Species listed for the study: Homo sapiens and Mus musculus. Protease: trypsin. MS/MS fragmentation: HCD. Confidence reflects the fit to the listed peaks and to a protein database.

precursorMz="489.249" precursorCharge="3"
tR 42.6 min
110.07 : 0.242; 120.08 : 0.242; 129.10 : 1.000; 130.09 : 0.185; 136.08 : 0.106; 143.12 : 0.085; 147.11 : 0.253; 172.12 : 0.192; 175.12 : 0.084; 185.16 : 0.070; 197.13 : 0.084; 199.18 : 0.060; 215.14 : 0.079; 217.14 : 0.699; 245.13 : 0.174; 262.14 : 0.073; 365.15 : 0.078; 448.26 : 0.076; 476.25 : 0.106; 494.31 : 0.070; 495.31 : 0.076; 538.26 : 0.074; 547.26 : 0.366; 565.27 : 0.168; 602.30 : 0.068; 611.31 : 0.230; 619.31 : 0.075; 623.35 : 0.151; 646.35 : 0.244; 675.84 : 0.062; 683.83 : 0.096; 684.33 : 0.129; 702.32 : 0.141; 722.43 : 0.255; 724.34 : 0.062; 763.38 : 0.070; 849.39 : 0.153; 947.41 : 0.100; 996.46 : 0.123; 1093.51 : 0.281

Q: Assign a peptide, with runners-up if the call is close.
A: MIKPFFHSLCDK
Confidence: very strong, 99%

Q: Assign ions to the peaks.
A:
129.10: y_1-H2O+
217.14: a_2+
547.26: y_9++
1093.51: y_9+
147.11: y_1+
120.08: immonium F
110.07: immonium H
611.31: y_10++
130.09: y_1-NH3+
245.13: b_2+
565.27: y_5+
849.39: y_7+
702.32: y_6+
996.46: y_8+
365.15: y_3+
262.14: y_2+
602.30: y_10-H2O++

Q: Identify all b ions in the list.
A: b2.

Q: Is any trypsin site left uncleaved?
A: Count: 0.

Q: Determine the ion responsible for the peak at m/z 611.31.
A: m/z 611.31 is labelled y_10++, which refers to the last 10 residues (KPFFHSLCDK), charge 2+.

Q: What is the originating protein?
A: Thioredoxin (Txn, P10639, Mus musculus), residues 37 to 48.